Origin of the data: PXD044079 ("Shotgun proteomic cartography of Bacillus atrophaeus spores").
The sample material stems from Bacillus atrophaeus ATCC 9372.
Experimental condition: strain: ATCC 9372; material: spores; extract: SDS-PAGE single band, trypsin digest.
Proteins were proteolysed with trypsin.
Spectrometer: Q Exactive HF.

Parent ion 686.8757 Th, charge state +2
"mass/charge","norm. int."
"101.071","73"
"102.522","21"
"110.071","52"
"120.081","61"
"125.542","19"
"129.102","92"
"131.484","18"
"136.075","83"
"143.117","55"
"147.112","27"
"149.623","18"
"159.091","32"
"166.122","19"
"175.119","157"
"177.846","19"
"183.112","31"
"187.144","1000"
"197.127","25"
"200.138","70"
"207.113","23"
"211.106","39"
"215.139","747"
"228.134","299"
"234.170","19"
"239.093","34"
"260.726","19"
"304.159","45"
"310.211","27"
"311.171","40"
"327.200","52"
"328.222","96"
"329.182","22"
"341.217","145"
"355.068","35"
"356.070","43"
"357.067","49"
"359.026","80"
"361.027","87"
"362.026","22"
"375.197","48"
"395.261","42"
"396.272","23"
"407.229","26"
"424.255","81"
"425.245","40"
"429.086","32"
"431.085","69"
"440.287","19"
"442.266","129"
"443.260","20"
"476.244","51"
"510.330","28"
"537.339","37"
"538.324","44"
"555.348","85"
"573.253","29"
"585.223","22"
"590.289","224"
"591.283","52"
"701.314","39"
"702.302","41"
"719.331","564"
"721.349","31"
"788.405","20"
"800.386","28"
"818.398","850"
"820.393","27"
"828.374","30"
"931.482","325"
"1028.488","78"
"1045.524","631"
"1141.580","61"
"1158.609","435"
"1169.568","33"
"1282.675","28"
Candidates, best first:
- TIINLVENTAER [high, 99%]
PTMs: none | Formula: C58H101N17O21 | Theoretical neutral mass: 1371.7358 Da | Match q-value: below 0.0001 | Species: Bacillus atrophaeus | Measured neutral mass: 1371.737 Da | Residues the ladder does not order: T1-I2
Peaks accounted for: 175.12 (y1), 187.14 (a2), 197.13 (b2-H2O), 200.14 (int. IN-CO), 215.14 (b2), 228.13 (int. IN), 304.16 (y2), 310.21 (b3-H2O), 327.20 (int. NLV), 328.22 (b3), 341.22 (int. IIN), 375.20 (y3), 424.26 (b4-H2O), 440.29 (int. INLV), 442.27 (b4), 476.24 (y4), 537.34 (b5-H2O), 538.32 (b5-NH3), 555.35 (b5), 590.29 (y5), 701.31 (y6-H2O), 702.30 (y6-NH3), 719.33 (y6), 800.39 (y7-H2O), 818.40 (y7), 931.48 (y8), 1028.49 (y9-NH3), 1045.52 (y9), 1141.58 (y10-NH3), 1158.61 (y10)